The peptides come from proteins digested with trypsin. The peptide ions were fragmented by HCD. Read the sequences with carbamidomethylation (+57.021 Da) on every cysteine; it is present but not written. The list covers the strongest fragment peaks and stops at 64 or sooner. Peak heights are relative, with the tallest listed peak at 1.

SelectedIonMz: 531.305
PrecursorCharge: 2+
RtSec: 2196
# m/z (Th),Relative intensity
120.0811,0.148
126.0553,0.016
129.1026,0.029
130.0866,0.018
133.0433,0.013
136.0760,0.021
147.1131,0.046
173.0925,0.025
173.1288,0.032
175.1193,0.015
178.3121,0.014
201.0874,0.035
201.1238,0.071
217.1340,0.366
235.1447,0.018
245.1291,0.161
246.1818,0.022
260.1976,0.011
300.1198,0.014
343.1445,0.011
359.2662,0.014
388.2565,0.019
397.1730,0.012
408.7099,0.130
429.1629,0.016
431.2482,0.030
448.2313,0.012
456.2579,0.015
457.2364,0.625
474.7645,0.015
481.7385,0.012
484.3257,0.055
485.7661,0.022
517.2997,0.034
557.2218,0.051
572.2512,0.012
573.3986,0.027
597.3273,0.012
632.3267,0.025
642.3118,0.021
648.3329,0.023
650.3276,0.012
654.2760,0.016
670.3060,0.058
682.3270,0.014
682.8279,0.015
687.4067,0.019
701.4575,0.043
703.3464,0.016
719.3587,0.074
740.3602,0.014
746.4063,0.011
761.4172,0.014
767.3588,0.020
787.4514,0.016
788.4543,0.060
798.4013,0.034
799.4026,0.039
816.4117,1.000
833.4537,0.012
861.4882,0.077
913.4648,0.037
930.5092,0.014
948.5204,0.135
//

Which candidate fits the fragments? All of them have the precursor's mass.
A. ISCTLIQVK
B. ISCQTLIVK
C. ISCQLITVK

(B)

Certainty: 0.99
Marked peaks:
  147.1131 y_1
  246.1818 y_2
  359.2662 y_3
  573.3986 y_5
  701.4575 y_6
  861.4882 y_7
  431.2482 y_7++
  948.5204 y_8
  474.7645 y_8++
  201.1238 b_2
  703.3464 b_6
  129.1026 y_1-H2O
  130.0866 y_1-NH3
  930.5092 y_8-H2O
  343.1445 b_3-H2O
  572.2512 b_5-H2O
  799.4026 b_7-NH3
  173.1288 a_2
  133.0433 imm(C(cam))